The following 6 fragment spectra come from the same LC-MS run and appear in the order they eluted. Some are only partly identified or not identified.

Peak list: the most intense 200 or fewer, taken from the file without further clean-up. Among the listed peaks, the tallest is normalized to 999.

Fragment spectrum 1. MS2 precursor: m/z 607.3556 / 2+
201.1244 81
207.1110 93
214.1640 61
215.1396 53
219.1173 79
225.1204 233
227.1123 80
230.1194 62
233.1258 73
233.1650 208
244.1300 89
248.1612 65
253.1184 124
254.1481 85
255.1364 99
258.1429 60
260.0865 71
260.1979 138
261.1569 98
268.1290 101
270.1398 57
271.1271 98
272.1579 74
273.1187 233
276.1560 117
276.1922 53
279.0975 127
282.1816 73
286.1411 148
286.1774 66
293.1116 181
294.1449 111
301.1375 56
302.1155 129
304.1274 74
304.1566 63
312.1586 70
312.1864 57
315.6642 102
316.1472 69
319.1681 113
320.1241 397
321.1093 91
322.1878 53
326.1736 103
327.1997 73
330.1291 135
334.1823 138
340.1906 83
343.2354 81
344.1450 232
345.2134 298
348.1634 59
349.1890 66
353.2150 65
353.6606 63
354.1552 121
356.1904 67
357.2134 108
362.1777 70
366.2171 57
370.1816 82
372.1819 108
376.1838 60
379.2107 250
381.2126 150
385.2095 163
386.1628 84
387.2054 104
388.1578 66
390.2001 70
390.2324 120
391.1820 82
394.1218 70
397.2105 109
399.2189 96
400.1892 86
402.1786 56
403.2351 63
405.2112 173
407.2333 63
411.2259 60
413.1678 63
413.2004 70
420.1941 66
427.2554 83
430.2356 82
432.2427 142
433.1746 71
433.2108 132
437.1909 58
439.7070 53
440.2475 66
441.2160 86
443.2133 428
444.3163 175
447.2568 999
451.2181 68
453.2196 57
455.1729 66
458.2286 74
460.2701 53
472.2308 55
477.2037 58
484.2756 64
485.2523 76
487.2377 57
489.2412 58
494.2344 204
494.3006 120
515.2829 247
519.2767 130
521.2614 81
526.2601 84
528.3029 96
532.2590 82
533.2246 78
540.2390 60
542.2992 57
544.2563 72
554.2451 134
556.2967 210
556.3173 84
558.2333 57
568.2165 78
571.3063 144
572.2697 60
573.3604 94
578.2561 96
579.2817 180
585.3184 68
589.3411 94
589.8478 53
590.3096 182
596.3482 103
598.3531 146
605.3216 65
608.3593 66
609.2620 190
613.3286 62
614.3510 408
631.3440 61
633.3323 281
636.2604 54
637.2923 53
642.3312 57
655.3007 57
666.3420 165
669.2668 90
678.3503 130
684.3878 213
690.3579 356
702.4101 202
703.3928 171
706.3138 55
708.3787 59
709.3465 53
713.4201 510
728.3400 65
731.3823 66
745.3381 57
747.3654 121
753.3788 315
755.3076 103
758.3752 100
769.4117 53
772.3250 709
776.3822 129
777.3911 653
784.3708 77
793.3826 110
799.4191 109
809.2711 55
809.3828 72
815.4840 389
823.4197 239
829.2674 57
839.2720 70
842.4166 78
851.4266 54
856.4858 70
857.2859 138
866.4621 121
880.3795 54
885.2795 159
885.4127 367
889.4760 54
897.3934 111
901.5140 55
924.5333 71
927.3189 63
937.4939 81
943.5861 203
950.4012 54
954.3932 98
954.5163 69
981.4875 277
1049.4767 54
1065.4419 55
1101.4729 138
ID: [Acetyl]-LDKLEEAIIK (80%)
Fragment annotation: 253.1184 b2-18; 260.1979 y2; 271.1271 b2; 381.2126 b3-18; 399.2189 b3; 444.3163 y4; 494.3006 b4-18; 573.3604 y5; 598.3531 precursor-18(2+); 684.3878 y6-18; 702.4101 y6; 753.3788 b6-17; 815.4840 y7; 823.4197 b7-18; 937.4939 b8-17; 943.5861 y8; 954.5163 b8

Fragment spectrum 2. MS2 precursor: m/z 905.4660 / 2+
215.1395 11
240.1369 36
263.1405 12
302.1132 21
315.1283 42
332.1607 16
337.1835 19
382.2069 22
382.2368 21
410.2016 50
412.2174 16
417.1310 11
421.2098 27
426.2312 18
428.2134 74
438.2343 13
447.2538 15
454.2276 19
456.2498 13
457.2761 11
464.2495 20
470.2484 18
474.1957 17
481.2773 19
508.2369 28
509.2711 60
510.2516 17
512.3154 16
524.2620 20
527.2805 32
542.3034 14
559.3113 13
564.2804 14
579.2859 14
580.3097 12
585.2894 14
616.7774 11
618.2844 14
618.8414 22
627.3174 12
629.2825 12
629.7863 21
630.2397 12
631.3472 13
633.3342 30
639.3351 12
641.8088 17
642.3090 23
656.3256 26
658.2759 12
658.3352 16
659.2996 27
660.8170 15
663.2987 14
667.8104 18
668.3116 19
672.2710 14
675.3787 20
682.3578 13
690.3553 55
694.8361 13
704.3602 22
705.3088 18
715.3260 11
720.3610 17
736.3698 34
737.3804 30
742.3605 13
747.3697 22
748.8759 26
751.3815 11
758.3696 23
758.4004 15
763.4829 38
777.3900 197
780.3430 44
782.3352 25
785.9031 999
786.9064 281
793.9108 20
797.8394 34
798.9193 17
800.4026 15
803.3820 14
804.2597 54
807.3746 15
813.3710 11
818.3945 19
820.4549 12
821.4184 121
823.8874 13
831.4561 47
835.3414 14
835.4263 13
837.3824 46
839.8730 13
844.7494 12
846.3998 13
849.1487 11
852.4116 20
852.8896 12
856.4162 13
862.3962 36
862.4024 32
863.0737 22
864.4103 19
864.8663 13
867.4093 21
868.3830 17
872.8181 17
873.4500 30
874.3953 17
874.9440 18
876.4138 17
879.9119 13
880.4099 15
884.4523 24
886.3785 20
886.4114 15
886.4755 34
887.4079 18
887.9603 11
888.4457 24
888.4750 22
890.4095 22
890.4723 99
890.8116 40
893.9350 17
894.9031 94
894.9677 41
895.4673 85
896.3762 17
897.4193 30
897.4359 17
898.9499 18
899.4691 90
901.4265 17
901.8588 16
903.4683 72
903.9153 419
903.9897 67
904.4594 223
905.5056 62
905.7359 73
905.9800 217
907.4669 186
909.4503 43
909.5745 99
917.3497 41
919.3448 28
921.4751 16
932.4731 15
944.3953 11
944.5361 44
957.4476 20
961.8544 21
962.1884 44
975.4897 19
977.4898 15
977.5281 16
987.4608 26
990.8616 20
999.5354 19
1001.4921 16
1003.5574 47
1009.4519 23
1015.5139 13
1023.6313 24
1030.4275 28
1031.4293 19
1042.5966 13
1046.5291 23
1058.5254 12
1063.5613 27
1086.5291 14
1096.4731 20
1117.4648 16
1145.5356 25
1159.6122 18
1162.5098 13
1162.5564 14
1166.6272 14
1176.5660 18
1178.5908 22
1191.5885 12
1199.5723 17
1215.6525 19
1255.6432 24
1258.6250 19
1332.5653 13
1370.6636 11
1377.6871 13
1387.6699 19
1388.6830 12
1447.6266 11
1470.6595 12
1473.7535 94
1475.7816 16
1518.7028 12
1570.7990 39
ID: none found

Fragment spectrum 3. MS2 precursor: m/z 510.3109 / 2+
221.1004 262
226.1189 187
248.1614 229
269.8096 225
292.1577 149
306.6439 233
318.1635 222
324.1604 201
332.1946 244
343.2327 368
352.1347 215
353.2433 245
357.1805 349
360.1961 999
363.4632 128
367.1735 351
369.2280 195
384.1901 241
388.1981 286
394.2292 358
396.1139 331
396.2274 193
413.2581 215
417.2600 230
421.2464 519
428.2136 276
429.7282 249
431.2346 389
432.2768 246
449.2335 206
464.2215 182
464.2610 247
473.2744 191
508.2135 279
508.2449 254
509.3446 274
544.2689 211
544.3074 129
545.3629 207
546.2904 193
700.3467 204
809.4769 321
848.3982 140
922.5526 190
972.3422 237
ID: PLYTLALTK (80%)
Fragment annotation: 248.1614 y2; 343.2327 y3-18; 396.2274 y7-18(2+); 432.2768 y4; 545.3629 y5; 809.4769 y7; 922.5526 y8

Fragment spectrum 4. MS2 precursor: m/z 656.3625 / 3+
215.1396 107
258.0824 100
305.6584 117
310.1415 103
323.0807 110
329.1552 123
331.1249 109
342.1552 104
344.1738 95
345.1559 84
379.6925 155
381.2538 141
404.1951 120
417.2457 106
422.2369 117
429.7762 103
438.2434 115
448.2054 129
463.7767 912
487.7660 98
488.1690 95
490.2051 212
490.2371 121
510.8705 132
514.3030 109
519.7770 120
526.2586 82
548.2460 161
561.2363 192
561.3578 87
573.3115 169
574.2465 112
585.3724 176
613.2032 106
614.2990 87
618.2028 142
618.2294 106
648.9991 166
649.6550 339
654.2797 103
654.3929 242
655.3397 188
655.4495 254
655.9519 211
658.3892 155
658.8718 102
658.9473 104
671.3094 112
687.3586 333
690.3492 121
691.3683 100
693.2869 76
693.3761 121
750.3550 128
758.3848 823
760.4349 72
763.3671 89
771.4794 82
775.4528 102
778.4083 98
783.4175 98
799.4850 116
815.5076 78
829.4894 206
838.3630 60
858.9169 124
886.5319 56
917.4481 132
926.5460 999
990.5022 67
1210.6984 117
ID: [Delta:H(2)C(2)]-LASFQNAPSVPPFLSLPR (35%)
Fragment annotation: 463.7767 y8(2+); 585.3724 y5; 758.3848 b7; 829.4894 y7; 926.5460 y8

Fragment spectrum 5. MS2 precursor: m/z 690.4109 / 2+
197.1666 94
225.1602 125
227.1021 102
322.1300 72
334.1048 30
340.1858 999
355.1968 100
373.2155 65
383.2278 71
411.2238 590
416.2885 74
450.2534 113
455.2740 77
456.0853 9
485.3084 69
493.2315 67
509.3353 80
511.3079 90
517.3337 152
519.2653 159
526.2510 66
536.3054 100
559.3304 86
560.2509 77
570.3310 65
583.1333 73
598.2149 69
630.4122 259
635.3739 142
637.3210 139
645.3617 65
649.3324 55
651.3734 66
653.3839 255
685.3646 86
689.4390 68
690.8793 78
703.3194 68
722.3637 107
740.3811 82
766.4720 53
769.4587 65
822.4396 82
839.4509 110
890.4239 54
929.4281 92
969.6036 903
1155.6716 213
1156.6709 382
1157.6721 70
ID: [Delta:H(2)C(2)]-VVDAPEILTVLGK (90%)
Fragment annotation: 197.1666 a2; 225.1602 b2; 227.1021 int PE; 340.1858 b3; 383.2278 a4; 411.2238 b4; 416.2885 y4; 485.3084 y9(2+); 517.3337 y5; 630.4122 y6; 637.3210 b6; 653.3839 int PEILTV; 969.6036 y9; 1155.6716 y11

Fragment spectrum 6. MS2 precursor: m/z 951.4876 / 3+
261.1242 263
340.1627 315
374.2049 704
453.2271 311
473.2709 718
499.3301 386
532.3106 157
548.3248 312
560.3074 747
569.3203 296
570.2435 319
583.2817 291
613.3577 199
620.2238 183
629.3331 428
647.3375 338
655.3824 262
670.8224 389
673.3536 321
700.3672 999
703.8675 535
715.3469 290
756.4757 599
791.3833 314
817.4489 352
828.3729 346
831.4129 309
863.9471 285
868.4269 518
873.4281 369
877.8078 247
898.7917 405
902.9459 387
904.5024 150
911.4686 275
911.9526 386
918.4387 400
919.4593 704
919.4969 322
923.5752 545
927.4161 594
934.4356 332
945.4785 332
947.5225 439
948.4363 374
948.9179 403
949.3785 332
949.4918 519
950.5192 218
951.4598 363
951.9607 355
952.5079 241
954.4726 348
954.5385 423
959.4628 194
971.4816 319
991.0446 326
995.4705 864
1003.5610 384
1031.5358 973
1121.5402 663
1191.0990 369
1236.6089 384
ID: [Acetyl]-LFAVSSAAEIPNQFVLQQYDNQLSK (40%)
Fragment annotation: 374.2049 b3; 473.2709 b4; 532.3106 a5; 560.3074 b5; 629.3331 b6-18; 647.3375 b6; 700.3672 b7-18; 902.9459 y15-17(2+); 911.4686 y15(2+); 918.4387 b9; 945.4785 precursor-18(3+); 995.4705 y8; 1031.5358 b10; 1236.6089 y10

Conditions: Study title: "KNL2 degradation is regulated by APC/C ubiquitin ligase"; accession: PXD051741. Biological source: Arabidopsis thaliana. Conditions of this sample: extract: IgG bead affinity purification, in-gel tryptic digest. Protein cleavage by trypsin. Instrument for these spectra: maXis.